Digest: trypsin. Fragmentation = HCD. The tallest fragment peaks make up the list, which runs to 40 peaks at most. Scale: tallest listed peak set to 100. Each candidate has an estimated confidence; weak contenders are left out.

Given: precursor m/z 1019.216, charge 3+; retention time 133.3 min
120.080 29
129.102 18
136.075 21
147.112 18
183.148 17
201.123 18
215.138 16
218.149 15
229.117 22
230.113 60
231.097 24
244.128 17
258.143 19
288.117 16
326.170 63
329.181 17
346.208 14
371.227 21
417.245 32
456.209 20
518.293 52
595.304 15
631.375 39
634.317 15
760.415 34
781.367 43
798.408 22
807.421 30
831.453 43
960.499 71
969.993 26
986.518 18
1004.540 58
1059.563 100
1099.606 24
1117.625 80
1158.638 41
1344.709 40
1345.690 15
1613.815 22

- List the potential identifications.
  ISGLLFTSGQIPIDPATGEVVEAEITAQAK [very high, 99%]

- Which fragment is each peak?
  1059.56 = y10, 1117.63 = b11, 960.50 = y9, 326.17 = internal-PID, 230.11 = internal-ATG, 1004.54 = b10, 518.29 = y5, 831.45 = y8, 1158.64 = y11, 1344.71 = y13, 631.38 = b6, 760.42 = y7, 417.25 = y4, 807.42 = y16++, 120.08 = imm(F), 969.99 = y19++, 1099.61 = b11-H2O, 229.12 = internal-ID, 798.41 = y16-H2O++, 1613.82 = y16, 371.23 = b4, 456.21 = internal-PATGE, 258.14 = b3, 129.10 = y1-H2O, 986.52 = b10-H2O, 147.11 = y1, 201.12 = b2, 329.18 = y3-NH3, 288.12 = internal-TGE, 215.14 = internal-IT, 595.30 = internal-PIDPAT, 218.15 = y2, 346.21 = y3

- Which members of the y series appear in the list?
  y1, y2, y3, y4, y5, y7, y8, y9, y10, y11, y13, y16 and y19.

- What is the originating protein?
  RidA family protein (GXM18_07245, A0ABX6J5C4), residues 22 to 51.